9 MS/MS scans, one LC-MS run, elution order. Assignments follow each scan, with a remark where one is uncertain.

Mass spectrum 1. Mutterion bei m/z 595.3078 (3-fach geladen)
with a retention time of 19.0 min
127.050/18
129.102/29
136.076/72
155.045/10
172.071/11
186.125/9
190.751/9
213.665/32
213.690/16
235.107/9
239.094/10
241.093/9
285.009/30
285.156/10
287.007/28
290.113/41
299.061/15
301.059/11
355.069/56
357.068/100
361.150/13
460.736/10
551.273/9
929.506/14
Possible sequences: not identified

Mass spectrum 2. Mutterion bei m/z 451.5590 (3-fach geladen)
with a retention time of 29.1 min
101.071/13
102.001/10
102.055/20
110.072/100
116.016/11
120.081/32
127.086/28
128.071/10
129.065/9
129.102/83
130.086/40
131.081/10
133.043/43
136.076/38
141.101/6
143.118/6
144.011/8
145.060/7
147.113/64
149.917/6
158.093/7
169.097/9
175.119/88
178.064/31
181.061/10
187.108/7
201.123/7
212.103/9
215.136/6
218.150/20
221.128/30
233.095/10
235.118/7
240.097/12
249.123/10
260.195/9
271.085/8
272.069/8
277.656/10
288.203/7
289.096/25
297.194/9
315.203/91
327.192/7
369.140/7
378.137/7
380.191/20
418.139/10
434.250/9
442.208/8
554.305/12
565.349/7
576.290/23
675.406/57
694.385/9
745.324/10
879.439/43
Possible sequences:
1) C(+57.02)QEQLELHPAK: fairly confident, 95%
Ion assignments: 110.072 = immonium H, 315.203 = y3, 129.102 = y1-18, 147.113 = y1, 133.043 = a1, 130.086 = y1-17, 289.096 = b2, 102.055 = immonium E, 218.150 = y2, 380.191 = internal-ELH, 101.071 = immonium Q, 418.139 = b3, 434.250 = y4-18, 694.385 = y6, 297.194 = y3-18, 272.069 = b2-17, 271.085 = b2-18, 201.123 = y2-17, 565.349 = y5

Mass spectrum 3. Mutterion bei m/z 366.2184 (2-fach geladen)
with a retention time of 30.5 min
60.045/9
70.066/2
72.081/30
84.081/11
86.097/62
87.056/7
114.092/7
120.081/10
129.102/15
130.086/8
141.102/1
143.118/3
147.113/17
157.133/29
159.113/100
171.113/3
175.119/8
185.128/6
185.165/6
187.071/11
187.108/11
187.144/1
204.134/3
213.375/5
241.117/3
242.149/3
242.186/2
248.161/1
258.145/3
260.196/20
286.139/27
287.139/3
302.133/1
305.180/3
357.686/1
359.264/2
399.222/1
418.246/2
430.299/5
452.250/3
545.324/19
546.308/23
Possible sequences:
1) SVDAVIK: fairly confident, 85%
2) anything else: doubtful, 15%
Ion assignments: 159.113 = a2, 86.097 = immonium L/I, 72.081 = immonium V, 286.139 = internal-VDA, 260.196 = y2, 545.324 = y5, 147.113 = y1, 129.102 = y1-18, 187.071 = internal-DA, 84.081 = immonium K-17, 187.108 = b2, 60.045 = a1, 130.086 = y1-17, 430.299 = y4, 171.113 = internal-AV, 143.118 = internal-AV-28, 359.264 = y3, 242.186 = y2-18, 399.222 = internal-DAVI, 302.133 = b3

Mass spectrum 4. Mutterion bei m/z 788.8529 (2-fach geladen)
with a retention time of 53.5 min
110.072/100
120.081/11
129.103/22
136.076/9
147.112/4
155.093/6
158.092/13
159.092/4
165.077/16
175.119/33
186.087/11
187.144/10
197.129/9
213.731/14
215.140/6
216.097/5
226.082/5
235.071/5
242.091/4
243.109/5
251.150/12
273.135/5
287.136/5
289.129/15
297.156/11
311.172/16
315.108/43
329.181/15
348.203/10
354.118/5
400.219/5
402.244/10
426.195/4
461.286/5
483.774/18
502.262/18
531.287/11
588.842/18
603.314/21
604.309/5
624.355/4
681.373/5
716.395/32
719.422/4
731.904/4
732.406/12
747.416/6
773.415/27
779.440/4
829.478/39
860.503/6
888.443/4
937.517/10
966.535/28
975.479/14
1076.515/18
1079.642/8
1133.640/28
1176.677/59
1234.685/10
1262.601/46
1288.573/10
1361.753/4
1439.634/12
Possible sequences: no reliable match
A peptide near this m/z would explain some peaks: ITNAPLHLITPTER/2 at m/z 788.44, with 175.119 = y1, 215.140 = b2, 329.181 = b3, 400.219 = b4, 502.262 = y4, 603.314 = y5, 716.395 = y6, 747.416 = b7, 829.478 = y7, 860.503 = b8, 966.535 = y8, 1176.677 = y10, 1361.753 = y12

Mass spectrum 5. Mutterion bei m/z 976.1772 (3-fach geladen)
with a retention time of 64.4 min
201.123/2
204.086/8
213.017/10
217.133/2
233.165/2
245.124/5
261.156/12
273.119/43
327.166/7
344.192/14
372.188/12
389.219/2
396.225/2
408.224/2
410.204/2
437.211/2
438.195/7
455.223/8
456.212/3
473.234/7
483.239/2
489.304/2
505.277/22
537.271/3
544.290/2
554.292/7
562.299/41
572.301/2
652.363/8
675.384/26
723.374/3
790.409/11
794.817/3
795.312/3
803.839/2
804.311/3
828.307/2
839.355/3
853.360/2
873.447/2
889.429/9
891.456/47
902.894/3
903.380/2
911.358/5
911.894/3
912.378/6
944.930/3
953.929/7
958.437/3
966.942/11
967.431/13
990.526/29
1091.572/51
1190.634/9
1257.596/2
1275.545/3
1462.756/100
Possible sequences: unassigned

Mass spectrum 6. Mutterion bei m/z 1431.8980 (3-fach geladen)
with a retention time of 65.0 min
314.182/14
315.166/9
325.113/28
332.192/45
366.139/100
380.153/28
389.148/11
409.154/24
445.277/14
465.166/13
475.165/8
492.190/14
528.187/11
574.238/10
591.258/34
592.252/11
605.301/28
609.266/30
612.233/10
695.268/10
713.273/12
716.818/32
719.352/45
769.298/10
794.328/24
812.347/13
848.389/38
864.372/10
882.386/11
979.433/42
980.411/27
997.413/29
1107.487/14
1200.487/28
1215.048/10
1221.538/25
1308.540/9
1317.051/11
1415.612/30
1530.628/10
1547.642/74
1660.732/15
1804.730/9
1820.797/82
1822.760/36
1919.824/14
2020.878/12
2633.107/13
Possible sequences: unknown

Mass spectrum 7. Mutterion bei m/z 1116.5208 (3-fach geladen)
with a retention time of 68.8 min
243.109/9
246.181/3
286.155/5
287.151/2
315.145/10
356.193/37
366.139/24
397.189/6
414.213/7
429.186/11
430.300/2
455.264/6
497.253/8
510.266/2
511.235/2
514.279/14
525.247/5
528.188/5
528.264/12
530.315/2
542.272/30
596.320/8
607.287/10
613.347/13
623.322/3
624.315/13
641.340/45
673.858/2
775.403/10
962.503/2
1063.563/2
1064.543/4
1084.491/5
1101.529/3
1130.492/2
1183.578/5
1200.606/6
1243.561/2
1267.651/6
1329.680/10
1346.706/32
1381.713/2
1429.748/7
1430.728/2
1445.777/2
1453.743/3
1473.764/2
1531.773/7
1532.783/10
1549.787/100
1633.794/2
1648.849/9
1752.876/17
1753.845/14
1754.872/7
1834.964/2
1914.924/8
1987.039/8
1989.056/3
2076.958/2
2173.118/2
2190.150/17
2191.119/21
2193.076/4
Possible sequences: unidentified

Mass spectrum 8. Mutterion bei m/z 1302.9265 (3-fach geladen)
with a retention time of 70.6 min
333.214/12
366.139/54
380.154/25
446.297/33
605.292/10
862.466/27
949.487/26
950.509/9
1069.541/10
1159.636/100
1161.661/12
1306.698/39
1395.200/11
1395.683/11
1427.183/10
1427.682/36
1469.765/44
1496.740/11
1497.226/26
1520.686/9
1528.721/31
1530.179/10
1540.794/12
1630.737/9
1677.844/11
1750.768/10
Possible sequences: no confident match

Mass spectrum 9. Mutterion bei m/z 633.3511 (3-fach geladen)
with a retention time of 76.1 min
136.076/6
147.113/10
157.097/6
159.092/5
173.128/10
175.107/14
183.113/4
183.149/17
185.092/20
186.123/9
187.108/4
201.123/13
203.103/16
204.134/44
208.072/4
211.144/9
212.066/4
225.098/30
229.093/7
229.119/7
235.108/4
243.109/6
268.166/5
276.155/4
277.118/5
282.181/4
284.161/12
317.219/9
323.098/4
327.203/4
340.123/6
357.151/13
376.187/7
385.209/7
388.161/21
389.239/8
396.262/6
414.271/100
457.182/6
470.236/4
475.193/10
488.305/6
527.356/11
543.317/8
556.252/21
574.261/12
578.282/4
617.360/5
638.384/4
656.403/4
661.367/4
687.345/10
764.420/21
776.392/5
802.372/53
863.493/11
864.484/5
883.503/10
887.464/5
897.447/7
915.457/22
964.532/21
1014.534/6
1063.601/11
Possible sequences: not identified
A peptide near this m/z would explain some peaks: SHYSVLDLVNNQIPIGK/3 at m/z 633.01, with 147.113 = y1, 204.134 = y2, 225.098 = b2, 317.219 = y3, 388.161 = b3, 414.271 = y4, 475.193 = b4, 527.356 = y5, 574.261 = b5, 687.345 = b6, 802.372 = b7, 883.503 = y8, 915.457 = b8

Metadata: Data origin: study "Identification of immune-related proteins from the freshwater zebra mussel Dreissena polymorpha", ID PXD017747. The sample was taken from Dreissena polymorpha. The proteins underwent trypsin digestion. Which instrument? Q Exactive HF.